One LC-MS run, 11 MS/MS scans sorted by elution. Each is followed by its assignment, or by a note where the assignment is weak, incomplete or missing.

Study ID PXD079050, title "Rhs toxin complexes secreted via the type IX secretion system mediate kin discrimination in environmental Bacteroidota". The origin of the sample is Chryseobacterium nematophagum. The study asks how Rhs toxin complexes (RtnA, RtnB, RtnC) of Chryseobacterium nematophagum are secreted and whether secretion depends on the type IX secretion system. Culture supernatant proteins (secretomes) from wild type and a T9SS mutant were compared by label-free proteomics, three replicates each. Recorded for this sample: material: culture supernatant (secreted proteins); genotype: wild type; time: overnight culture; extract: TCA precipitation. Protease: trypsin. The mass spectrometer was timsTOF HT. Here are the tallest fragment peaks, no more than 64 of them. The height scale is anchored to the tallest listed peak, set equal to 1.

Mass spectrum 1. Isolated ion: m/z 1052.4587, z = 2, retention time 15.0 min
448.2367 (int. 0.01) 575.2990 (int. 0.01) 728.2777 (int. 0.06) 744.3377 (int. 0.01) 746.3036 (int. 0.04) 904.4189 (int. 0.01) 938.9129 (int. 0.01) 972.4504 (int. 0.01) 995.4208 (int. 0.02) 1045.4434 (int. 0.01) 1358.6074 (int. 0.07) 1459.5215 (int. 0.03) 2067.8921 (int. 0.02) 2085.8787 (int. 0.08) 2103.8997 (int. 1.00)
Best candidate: NNTSNSQPQ[+0.9840]NNSNQQQSGR (less likely); else NNTSNSQPQNN[+0.9840]SNQQQSGR (less likely); else NNTSNSQPQN[+0.9840]NSNQQQSGR (less likely)
Marked peaks, taking the likeliest candidate:
mz,ion
2103.90,precursor
1358.61,y12
746.30,b7
995.42,y18²⁺
904.42,y8
575.30,y5

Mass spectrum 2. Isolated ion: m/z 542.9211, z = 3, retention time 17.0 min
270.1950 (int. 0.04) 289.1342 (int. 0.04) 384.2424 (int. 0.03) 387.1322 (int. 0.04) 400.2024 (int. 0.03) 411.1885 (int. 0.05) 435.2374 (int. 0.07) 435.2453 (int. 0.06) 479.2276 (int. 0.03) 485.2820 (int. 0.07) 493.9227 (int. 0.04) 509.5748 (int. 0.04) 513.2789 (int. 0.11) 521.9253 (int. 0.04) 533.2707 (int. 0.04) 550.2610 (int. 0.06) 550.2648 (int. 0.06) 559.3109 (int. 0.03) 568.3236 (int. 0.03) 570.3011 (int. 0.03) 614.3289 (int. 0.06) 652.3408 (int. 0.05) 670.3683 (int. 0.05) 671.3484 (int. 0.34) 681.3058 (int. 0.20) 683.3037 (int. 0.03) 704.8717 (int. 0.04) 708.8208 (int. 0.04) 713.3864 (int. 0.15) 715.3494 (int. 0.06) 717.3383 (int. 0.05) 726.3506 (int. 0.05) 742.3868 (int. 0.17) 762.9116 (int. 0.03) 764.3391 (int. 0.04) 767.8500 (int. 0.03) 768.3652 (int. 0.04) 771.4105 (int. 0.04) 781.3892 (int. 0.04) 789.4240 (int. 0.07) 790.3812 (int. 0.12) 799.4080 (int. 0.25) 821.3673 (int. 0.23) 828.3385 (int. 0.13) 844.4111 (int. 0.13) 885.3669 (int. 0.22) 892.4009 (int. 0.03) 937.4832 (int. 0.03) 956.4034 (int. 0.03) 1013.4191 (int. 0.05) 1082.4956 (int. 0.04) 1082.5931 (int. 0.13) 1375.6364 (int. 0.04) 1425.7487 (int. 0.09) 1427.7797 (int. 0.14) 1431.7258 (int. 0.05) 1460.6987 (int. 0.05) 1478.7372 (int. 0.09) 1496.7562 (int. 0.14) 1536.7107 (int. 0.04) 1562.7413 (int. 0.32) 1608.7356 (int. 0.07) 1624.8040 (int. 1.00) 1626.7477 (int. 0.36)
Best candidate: LRNQ[+0.9840]TGAGM[+15.9949]MDC[+57.0215]KK (more likely than not); else LRN[+0.9840]QTGAGM[+15.9949]MDC[+57.0215]KK (less likely); else LRNQ[+0.9840]TGAGMM[+15.9949]DC[+57.0215]KK (less likely)
Species: Chryseobacterium nematophagum
Marked peaks, taking the likeliest candidate:
mz,ion
1626.75,precursor
671.35,b6
799.41,b8
821.37,y7-CH4SO
885.37,y7
681.31,y5
742.39,b7
828.34,y6
513.28,b4
485.28,a4
435.24,y3
550.26,y4
614.33,b5
1013.42,y9
771.41,a8
270.20,b2
781.39,b8-H2O
764.34,y6-CH4SO
384.24,b3
892.40,y8-CH4SO
400.20,b8²⁺
956.40,y8

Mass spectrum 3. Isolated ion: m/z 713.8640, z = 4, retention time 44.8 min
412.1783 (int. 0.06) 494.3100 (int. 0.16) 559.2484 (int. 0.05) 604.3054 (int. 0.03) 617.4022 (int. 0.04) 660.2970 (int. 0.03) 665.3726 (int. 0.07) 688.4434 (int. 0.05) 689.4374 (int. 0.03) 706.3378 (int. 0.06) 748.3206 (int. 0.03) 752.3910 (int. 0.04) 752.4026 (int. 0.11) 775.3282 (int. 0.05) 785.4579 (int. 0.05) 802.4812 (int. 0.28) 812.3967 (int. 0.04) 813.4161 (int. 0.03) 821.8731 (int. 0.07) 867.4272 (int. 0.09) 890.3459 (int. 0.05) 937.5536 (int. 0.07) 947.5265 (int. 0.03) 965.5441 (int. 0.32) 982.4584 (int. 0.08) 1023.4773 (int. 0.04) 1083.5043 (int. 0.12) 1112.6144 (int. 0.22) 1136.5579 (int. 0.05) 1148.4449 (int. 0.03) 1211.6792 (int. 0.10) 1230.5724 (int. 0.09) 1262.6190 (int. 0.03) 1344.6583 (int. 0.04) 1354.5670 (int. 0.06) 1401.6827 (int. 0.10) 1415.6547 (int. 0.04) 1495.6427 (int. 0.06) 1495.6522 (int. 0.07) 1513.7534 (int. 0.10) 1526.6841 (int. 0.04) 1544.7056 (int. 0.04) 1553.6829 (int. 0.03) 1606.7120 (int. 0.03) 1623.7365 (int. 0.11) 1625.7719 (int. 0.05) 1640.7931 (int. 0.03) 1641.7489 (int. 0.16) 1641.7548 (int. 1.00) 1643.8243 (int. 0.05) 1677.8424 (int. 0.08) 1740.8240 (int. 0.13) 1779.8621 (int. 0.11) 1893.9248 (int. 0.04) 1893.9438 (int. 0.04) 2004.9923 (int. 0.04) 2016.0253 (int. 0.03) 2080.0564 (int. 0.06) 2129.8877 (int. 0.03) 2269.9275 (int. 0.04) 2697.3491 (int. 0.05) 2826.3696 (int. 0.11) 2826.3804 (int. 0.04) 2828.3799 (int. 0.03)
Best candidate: KLVIYANYFVPQ[+0.9840]GQFTDDSGNPHIK (highly likely)
Species: Chryseobacterium nematophagum
Marked peaks:
mz,ion
965.54,b8
802.48,b7
1112.61,b9
494.31,y4
1641.75,y15
1740.82,y16
1083.50,y10
752.40,y7
1623.74,y15-H2O
1211.68,b10
867.43,y8
1230.57,y11
982.46,y9
665.37,y6
937.55,a8
688.44,b6
785.46,b7-NH3
559.25,PQ[+0.9840]GQF internal
1526.68,y14-H2O
1344.66,b24-H2O²⁺
1415.65,y13
1544.71,y14
617.40,b5
660.30,PQ[+0.9840]GQFT internal
947.53,b8-H2O

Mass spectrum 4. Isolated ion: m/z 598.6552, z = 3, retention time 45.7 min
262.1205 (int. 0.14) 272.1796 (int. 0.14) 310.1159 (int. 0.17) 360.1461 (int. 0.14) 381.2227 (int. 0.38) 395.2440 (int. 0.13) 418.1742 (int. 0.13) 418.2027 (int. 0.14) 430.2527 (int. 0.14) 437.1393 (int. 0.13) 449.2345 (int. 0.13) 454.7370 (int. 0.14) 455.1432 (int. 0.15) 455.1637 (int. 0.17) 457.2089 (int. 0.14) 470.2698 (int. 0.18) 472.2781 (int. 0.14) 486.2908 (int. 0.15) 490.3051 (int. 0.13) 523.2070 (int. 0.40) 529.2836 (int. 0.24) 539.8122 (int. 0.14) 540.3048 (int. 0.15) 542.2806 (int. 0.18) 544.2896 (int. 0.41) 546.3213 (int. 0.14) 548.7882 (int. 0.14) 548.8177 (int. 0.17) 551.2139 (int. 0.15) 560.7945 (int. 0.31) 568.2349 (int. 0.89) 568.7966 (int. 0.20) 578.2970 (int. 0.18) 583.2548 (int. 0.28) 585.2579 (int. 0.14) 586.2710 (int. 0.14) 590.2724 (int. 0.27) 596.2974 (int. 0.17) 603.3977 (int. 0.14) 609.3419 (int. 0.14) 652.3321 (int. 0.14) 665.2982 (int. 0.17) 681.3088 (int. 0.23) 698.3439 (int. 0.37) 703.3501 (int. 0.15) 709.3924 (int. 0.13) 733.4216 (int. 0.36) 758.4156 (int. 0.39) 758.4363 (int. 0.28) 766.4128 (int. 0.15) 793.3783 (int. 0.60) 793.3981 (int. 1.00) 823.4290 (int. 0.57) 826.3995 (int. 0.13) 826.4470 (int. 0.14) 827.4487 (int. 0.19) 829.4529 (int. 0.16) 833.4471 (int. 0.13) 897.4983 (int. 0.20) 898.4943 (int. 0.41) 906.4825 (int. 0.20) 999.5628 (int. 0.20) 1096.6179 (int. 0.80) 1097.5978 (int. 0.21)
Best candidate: QN[+0.9840]NNLIPGIATLYPHK (about even); else QNN[+0.9840]NLIPGIATLYPHK (less likely); else QNNN[+0.9840]LIPGIATLYPHK (less likely)
Species: Chryseobacterium nematophagum
Marked peaks, taking the likeliest candidate:
mz,ion
568.23,b5-NH3
1096.62,y10
544.29,y4
758.42,y6
381.22,y3
698.34,b6
681.31,b6-NH3
999.56,y9
548.82,y10²⁺
829.45,y7
455.14,b4-NH3
540.30,y10-NH3²⁺
585.26,b5
539.81,y10-H2O²⁺
449.23,ATLY internal
833.45,y15²⁺

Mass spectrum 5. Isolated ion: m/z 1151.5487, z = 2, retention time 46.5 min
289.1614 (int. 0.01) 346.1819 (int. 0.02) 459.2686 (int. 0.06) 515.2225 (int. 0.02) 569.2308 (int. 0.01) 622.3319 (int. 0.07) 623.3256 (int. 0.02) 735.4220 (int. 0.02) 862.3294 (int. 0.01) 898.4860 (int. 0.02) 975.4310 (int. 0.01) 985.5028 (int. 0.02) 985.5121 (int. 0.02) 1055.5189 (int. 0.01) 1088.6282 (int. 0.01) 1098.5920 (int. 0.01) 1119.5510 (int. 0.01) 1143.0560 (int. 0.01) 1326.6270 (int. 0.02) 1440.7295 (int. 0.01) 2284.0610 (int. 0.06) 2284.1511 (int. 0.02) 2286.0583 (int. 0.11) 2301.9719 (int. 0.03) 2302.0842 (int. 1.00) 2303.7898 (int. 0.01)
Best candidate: NTNGQAM[+15.9949]Q[+0.9840]IDNLSYIYLGNR (more likely than not); else NTNGQAM[+15.9949]QIDNLSYIYLGNR picked at isotope +1 (less likely); else NTN[+0.9840]GQAM[+15.9949]QIDNLSYIYLGNR (less likely)
Species: Chryseobacterium nematophagum
Marked peaks, taking the likeliest candidate:
mz,ion
2302.08,precursor
622.33,y5
459.27,y4
898.49,y7
346.18,y3
985.51,y8
515.22,b5
735.42,y6
1440.73,y12
975.43,b9
289.16,y2
569.23,b6-NH3
1098.59,y9
1119.55,precursor-CH4SO²⁺
862.33,b8

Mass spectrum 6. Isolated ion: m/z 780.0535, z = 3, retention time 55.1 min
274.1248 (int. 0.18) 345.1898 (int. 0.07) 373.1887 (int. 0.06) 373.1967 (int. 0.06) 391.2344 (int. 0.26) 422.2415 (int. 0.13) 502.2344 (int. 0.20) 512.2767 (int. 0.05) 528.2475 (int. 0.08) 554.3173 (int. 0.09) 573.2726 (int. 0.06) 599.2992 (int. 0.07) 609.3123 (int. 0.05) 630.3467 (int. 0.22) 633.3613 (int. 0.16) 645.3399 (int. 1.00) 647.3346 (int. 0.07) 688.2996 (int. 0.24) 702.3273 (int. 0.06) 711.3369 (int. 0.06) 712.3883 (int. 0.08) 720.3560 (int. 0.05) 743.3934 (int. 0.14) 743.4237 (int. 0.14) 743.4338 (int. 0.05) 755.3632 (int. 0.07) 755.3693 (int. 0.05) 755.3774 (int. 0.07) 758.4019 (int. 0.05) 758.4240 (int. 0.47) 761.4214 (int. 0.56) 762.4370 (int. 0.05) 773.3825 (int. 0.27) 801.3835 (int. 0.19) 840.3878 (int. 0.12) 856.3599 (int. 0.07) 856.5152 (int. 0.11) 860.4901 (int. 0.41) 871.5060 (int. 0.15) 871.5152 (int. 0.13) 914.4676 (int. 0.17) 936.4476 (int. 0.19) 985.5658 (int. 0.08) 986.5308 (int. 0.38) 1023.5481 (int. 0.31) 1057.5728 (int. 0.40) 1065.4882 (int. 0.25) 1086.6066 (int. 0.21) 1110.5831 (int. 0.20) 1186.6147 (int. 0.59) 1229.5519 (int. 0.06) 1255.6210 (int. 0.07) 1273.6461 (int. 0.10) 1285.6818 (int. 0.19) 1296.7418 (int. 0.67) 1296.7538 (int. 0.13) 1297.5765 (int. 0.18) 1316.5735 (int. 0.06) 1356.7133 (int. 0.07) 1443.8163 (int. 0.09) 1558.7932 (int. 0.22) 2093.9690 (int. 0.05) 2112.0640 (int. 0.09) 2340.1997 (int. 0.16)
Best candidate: GPAPVSTYYEYSYVQQ[+0.9840]IFPK (highly likely)
Marked peaks:
mz,ion
761.42,y6
860.49,y7
1023.55,y8
773.38,b8
391.23,y3
1065.49,b10
1110.58,y9
936.45,b9
1297.58,b12-H2O
633.36,y5
422.24,b5
1273.65,y10
711.34,PVSTYY internal
512.28,y8²⁺
755.37,b8-H2O

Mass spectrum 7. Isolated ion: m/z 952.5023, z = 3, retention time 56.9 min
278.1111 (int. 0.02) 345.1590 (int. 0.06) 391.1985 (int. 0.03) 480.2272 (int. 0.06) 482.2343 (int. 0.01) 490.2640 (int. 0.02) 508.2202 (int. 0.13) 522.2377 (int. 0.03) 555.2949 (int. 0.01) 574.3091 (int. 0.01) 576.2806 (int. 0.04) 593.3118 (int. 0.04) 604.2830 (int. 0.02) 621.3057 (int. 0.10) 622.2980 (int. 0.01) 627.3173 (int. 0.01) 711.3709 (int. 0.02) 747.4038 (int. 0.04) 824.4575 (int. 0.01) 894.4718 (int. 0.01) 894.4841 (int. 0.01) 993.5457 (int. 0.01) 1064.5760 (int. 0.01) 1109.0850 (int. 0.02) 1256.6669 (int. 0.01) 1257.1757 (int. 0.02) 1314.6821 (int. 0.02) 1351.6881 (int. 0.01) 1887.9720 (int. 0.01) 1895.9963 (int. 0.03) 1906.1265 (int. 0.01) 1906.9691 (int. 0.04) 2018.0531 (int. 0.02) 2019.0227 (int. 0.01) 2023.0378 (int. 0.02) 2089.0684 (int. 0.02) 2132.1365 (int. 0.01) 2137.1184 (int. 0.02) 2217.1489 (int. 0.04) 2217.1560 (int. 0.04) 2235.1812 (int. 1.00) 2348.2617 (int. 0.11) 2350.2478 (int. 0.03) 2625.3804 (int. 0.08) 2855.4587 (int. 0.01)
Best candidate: MVNYIPIEGMVSQ[+0.9840]NVLNKIHNIQ[+0.9840]AK (less likely); else MVNYIPIEGMVSQ[+0.9840]NVLNKIHN[+0.9840]IQAK (less likely); else MVNYIPIEGMVSQN[+0.9840]VLNKIHNIQ[+0.9840]AK (less likely); else MVNYIPIEGMVSQNVLN[+0.9840]KIHNIQ[+0.9840]AK (less likely)
Marked peaks, taking the likeliest candidate:
mz,ion
2235.18,y20
508.22,b4
2348.26,y21
621.31,b5
2625.38,y23
345.16,b3
480.23,a4
2217.16,y20-H2O
593.31,a5
391.20,NYI internal
1896.00,y17
1109.09,y20-H2O²⁺
604.28,b5-NH3
711.37,y6
490.26,VNYI internal
278.11,NY internal
824.46,y7
627.32,PIEGMV internal
2855.46,precursor
574.31,y5

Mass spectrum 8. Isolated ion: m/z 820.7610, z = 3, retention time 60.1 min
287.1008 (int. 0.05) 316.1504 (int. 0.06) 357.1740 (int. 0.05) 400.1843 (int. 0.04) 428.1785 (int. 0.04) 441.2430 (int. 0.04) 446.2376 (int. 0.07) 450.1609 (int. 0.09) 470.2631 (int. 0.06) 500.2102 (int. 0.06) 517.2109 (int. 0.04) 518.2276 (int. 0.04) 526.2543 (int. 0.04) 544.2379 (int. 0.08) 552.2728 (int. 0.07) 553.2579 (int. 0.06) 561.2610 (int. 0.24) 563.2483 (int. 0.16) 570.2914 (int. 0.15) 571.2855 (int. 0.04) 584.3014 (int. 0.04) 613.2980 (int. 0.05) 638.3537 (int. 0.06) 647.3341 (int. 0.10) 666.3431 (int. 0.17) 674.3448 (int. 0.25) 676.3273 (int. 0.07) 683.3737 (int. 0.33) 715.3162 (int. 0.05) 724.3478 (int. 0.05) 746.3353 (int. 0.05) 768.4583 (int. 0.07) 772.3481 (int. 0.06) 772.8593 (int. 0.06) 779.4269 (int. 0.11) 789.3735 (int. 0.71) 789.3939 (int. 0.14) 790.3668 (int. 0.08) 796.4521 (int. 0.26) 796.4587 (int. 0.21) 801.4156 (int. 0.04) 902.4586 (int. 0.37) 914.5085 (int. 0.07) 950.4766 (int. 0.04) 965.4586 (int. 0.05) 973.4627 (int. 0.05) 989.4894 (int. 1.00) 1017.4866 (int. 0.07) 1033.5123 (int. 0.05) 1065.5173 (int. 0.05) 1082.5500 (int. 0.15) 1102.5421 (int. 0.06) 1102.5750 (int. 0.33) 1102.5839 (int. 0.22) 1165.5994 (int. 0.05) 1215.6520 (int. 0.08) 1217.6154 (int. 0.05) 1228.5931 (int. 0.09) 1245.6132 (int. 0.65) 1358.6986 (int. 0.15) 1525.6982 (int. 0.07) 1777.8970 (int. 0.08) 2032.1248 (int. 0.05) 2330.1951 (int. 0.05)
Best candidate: LNVNELIN[+0.9840]GNYLISLDLDNGQK (highly likely); else LNVNELINGN[+0.9840]YLISLDLDNGQK (less likely)
Marked peaks, taking the likeliest candidate:
mz,ion
989.49,y9
789.37,y7
1245.61,b11
902.46,y8
683.37,b6
1102.58,y10
674.34,y6
561.26,y5
796.46,b7
666.34,b6-NH3
1082.55,b10
570.29,b5
1358.70,b12
779.43,b7-NH3
450.16,N[+0.9840]GNY internal
1228.59,b11-NH3
544.24,y5-NH3
1777.90,y16
1215.65,y11
552.27,b5-H2O
768.46,a7
446.24,y4
553.26,b5-NH3
772.35,y7-NH3
316.15,SLD internal
470.26,NELI internal
287.10,N[+0.9840]GN internal
1217.62,a11
1065.52,b10-NH3
441.24,b4
400.18,IN[+0.9840]GN internal

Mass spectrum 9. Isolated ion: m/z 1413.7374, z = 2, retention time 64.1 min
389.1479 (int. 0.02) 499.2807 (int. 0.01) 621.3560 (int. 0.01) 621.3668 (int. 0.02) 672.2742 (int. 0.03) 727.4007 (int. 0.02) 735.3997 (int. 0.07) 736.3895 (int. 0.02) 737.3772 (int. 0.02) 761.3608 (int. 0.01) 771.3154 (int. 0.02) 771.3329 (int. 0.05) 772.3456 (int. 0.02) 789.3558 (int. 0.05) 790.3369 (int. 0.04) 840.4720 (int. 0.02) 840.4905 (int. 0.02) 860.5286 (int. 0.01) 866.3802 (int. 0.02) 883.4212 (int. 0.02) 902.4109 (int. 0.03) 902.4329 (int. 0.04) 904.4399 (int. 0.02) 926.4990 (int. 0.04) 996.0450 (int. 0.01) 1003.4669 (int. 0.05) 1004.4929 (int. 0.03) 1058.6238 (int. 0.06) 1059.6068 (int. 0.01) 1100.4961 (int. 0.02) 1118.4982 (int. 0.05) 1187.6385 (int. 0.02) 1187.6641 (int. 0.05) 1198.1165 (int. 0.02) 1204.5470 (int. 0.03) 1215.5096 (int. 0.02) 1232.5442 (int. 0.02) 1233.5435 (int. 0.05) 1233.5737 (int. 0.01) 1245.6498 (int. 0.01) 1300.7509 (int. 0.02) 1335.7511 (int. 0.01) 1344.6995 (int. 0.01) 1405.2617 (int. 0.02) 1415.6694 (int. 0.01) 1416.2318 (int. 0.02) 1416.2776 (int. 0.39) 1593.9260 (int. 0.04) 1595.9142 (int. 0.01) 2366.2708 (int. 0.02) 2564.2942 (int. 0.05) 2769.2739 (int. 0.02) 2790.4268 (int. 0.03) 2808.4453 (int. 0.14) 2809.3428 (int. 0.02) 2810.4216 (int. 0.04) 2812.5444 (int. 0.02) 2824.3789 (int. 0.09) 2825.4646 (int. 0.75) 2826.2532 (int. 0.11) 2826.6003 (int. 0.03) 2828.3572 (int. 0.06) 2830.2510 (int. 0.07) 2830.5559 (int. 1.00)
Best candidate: DC[+57.0215]LAETVITN[+0.9840]NPPVIEPLINYTIPK picked at isotope +1 (highly likely)
Species: Chryseobacterium nematophagum
Marked peaks:
mz,ion
2825.46,precursor
735.40,y6
1058.62,y9
771.33,b7-H2O
2564.29,b23-H2O
789.36,b7
1118.50,b10
1187.66,y10
1003.47,b9
1233.54,b11 iso1
1593.93,y14
902.43,b8
672.27,b6-H2O
1204.55,a11
1215.51,b11-NH3
1232.54,b11
1300.75,y11
2366.27,y21
389.15,b3
1100.50,b10-H2O
621.36,y5
1059.61,y19-H2O²⁺

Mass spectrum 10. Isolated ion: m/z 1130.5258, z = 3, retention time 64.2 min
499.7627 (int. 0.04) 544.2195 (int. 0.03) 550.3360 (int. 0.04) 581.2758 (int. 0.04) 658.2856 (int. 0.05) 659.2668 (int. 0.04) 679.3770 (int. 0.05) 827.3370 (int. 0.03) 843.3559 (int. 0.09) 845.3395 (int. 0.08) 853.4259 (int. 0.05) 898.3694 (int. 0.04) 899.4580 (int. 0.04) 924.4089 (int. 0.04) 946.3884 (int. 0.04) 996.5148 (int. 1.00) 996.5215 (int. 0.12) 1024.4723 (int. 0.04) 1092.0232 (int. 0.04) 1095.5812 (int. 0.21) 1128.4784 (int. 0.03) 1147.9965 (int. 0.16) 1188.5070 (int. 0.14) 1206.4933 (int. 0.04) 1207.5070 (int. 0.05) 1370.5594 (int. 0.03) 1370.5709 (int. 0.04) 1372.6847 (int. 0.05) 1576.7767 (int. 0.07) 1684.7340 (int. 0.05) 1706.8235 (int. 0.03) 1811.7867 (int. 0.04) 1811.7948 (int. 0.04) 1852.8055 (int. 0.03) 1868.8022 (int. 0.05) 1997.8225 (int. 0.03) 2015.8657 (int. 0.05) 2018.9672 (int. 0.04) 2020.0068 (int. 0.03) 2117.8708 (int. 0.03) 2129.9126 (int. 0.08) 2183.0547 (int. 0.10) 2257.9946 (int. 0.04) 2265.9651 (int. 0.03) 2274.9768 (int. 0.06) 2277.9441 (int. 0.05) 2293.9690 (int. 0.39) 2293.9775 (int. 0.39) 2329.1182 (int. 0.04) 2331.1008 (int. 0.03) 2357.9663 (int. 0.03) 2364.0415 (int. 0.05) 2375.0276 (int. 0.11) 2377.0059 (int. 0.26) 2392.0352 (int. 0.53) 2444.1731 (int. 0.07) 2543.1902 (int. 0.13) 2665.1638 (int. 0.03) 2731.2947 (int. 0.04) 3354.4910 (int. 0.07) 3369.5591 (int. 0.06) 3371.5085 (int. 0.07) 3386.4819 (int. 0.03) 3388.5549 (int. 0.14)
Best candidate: ETQNAN[+0.9840]WTNFYSNIQ[+0.9840]GFNYVPGYEYVLR (less likely); else ETQ[+0.9840]NANWTNFYSNIQ[+0.9840]GFNYVPGYEYVLR (less likely); else ETQN[+0.9840]ANWTNFYSNIQ[+0.9840]GFNYVPGYEYVLR (less likely); else ETQNAN[+0.9840]WTNFYSN[+0.9840]IQGFNYVPGYEYVLR (less likely)
Marked peaks, taking the likeliest candidate:
mz,ion
996.51,y8
2377.01,b20-NH3
1095.58,y9
2183.05,y18
845.34,b7
2444.17,y20
1576.78,y13
679.38,y5
1372.68,y11
853.43,y14²⁺
1207.51,b10
2277.94,b19-NH3
1684.73,b14
659.27,b6
946.39,b8
550.34,y4
2731.29,y22
1092.02,y18²⁺
899.46,y7
1852.81,b16-H2O
1370.56,b11
2020.01,y17
827.34,b7-H2O

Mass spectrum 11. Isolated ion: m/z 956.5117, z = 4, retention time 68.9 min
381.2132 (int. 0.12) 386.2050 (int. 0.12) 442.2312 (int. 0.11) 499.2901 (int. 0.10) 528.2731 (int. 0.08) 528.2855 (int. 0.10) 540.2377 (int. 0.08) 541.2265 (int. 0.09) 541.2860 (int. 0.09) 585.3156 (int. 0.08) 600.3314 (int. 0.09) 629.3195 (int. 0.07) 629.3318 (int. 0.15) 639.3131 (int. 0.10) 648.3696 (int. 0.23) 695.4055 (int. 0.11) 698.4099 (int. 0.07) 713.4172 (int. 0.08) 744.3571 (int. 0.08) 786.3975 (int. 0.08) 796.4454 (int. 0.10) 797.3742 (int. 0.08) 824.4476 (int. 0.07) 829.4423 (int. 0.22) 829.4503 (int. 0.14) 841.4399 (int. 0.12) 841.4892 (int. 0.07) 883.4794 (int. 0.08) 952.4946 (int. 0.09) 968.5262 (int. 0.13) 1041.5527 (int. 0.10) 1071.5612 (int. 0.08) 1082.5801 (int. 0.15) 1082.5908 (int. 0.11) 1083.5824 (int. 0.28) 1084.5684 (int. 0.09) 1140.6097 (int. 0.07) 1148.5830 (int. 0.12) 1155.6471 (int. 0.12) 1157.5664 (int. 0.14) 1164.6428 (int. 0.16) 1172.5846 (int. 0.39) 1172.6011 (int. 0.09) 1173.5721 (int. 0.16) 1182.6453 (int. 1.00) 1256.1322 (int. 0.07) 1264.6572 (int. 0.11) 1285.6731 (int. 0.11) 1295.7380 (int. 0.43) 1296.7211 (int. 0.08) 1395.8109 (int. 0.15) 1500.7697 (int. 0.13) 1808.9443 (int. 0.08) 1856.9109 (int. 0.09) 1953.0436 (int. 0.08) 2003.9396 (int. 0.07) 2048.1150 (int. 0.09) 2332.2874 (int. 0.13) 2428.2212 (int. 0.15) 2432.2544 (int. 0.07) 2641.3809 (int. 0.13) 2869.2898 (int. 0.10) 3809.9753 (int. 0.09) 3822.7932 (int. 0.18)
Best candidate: TIGNITLQQNVIVLNDQ[+0.9840]SIASVSQITNQSLTFAYK (about even); else TIGNITLQQNVIVLN[+0.9840]DQSIASVSQITNQSLTFAYK (about even)
Species: Chryseobacterium nematophagum
Marked peaks, taking the likeliest candidate:
mz,ion
1182.65,b11
1295.74,b12
1083.58,b10
829.44,y7
1164.64,b11-H2O
629.33,y5
1500.77,y13
2641.38,y24
381.21,y3
386.21,b4
1285.67,y11
442.23,VLND internal
1264.66,y23²⁺
695.41,b7-H2O
528.29,y4
499.29,b5
952.49,b9-NH3
600.33,b6
1172.60,y10
2048.12,b19-H2O
713.42,b7
1953.04,b18
1071.56,y9
1256.13,y23-NH3²⁺
841.49,b8
824.45,b8-NH3